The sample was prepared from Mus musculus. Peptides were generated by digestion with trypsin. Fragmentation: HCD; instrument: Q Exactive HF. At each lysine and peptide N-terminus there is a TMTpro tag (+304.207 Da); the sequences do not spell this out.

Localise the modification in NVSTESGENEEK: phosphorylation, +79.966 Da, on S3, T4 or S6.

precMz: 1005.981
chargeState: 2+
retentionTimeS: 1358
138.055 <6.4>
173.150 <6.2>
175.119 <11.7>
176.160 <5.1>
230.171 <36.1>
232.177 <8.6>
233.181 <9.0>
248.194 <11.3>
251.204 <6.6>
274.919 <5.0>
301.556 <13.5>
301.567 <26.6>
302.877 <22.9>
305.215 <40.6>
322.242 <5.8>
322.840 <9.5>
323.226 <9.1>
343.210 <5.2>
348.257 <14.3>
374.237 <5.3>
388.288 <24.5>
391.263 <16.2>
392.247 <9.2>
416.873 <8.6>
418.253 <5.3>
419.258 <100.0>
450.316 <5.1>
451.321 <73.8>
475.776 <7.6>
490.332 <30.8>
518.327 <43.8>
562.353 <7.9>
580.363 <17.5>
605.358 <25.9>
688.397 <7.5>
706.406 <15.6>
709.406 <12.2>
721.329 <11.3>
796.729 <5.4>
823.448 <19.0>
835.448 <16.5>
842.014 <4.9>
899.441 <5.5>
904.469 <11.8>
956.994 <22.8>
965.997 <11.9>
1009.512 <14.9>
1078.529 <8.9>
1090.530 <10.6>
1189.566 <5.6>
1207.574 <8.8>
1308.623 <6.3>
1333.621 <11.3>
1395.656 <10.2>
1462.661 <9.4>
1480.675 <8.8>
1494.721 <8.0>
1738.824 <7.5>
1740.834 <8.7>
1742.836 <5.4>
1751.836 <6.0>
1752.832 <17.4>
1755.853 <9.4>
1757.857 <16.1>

Assigned site S6: NVSTES[Phospho]GENEEK. b4 at 706.406 and b5 at 835.448 will fit S6 but will not fit T4. On the basis of b3 at 605.358, b4 at 706.406 and b5 at 835.448, the site that fits is S6, not S3.

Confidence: 99%
Matched peaks: 305.22 cleaved tag, 391.26 a1, 419.26 b1, 451.32 y1, 490.33 a2, 518.33 b2, 562.35 y2-H2O, 580.36 y2, 605.36 b3, 688.40 b4-H2O, 706.41 b4, 709.41 y3, 823.45 y4, 835.45 b5, 904.47 b6-H3PO4, 956.99 precursor-H3PO4(2+), 1009.51 y6, 1078.53 y7-H3PO4, 1090.53 b8-H3PO4, 1207.57 y8-H3PO4, 1308.62 y9-H3PO4, 1333.62 b10-H3PO4, 1395.66 y10-H3PO4, 1462.66 b11-H3PO4, 1494.72 y11-H3PO4